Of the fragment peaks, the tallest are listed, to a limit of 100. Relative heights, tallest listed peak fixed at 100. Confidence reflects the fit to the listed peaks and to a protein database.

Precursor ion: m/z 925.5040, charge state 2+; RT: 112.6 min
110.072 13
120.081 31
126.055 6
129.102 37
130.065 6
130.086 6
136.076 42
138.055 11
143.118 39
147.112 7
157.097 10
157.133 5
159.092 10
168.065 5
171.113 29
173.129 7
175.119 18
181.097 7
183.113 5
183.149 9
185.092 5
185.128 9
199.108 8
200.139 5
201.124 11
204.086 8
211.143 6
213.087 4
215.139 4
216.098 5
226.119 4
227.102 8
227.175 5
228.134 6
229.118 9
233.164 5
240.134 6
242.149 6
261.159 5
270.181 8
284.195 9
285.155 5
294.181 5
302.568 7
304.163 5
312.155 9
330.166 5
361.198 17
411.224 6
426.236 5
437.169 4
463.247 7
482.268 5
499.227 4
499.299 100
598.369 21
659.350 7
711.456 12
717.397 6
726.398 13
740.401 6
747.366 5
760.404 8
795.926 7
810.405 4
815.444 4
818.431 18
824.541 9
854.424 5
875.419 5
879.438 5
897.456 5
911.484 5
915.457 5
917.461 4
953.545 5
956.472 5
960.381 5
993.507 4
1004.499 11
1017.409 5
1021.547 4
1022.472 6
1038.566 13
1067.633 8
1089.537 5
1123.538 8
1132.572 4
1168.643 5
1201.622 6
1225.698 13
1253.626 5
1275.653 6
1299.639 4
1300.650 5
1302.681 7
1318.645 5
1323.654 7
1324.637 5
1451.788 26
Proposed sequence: GILDPEGTNELLVPLNR (99%)
Modifications: none
Precursor mass error: -0.6 ppm
Share of listed intensity explained: 33%
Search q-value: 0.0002
Protein match: Uncharacterized protein (GEV33_013142, A0A8J6L2X0)
Protein positions: 2521-2537
Species: Tenebrio molitor
Observed mass: 1848.993 Da
Stretches of unproven order: G1-I2, P5-E6, G7-T8, N9-E10, P14-N16
Peak assignments: 175.119 y1 +R, 499.299 y4 +PLN, 598.369 y5 +V, 711.456 y6 +L, 824.541 y7 +L, 1067.633 y9 +NE, 1225.698 y11 +GT, 1451.788 y13 +PE, 726.398 y13++, 171.113 b2 +GI, 284.195 b3 +L, 482.268 y4-NH3, 717.397 y13-H2O++, 879.438 b9-H2O, 143.118 a2

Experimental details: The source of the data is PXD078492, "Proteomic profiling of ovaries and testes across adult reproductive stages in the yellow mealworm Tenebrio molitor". Sample from Tenebrio molitor. The study profiles the proteomes of adult yellow mealworm gonads to follow reproductive ageing. Ovaries and testes were taken from one eclosion cohort at 1, 20 and 50 days after eclosion: newly emerged adults, peak oviposition and post-peak. Experimental condition: material: ovary; time: 1 days post-eclosion. The peptides result from digestion with trypsin. Instrument used: Q Exactive HF. Fragmentation used: HCD.